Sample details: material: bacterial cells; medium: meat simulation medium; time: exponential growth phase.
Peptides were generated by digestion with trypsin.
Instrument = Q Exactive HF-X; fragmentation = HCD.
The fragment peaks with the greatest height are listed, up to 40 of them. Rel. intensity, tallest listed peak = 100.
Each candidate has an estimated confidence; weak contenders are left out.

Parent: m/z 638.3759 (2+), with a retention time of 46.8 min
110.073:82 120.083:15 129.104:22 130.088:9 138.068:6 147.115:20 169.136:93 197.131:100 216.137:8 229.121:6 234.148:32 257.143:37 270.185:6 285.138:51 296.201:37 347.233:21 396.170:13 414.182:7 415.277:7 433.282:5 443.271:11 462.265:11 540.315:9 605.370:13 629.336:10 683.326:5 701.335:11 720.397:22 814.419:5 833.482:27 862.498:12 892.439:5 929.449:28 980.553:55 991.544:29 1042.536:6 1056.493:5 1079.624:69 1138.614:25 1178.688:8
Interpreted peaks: [(147.12, "y1 +K"), (433.28, "y4 +TGK"), (605.37, "y6 +AT"), (720.40, "y7 +D"), (833.48, "y8 +L"), (980.55, "y9 +F"), (1079.62, "y10 +V"), (540.32, "y10 2+"), (1178.69, "y11 +V"), (197.13, "b2 +PV"), (296.20, "b3 +V"), (443.27, "b4 +F"), (129.10, "y1-H2O"), (130.09, "y1-NH3"), (169.14, "a2"), (415.28, "a4"), (229.12, "int. LD"), (120.08, "immonium F")]
First choice: PVVFLDATTGKK (high, 99%)
Modified residues: none
Chemical formula: C59H98N14O17
Theoretical neutral mass: 1274.7234 Da
Precursor mass error: +10.8 ppm
Share of listed intensity explained: 56%
Bonds covered: 8 of 11
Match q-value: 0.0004
Observed mass: 1274.737 Da
Termini: one end was not made by the enzyme